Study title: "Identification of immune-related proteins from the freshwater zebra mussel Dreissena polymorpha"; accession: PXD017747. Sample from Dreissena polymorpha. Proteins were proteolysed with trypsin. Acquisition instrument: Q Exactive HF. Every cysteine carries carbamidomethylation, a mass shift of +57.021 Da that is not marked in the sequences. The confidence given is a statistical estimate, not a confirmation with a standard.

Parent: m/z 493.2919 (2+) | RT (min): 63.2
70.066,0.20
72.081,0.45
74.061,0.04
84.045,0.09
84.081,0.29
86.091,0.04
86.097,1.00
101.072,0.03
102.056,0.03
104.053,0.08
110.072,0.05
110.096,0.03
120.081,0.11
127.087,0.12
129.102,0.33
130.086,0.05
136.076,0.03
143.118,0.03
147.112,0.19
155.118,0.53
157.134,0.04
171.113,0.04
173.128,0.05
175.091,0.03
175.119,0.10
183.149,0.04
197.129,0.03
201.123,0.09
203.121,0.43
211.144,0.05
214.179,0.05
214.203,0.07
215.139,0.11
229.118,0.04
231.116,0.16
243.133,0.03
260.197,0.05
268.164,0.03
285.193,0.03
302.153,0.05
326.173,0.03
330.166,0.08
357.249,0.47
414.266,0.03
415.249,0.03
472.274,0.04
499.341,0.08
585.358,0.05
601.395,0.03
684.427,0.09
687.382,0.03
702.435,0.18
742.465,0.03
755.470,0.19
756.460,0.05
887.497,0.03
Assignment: VMAVLDPLK
Certainty: firm
Lower-ranked matches: none in contention
PTMs: none
Mass error: +1.5 ppm
Bonds covered: 7 of 8
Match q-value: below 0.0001
Neutral mass: 984.569 Da
Order not fixed by the main ion series: V1-M2
Marked peaks: 70.066 Imm-P, 72.081 Imm-V, 84.081 Imm-K-NH3, 86.097 Imm-L/I, 104.053 Imm-M, 129.102 y(1)-H2O, 130.086 y(1)-NH3, 143.118 internal-AV-CO, 147.112 y(1), 171.113 internal-AV, 183.149 internal-PL-CO, 201.123 internal-LD-CO, 203.121 a(2), 211.144 internal-PL, 229.118 internal-LD, 231.116 b(2), 260.197 y(2), 302.153 b(3), 326.173 internal-LDP, 357.249 y(3), 472.274 y(4), 585.358 y(5), 684.427 y(6), 755.470 y(7)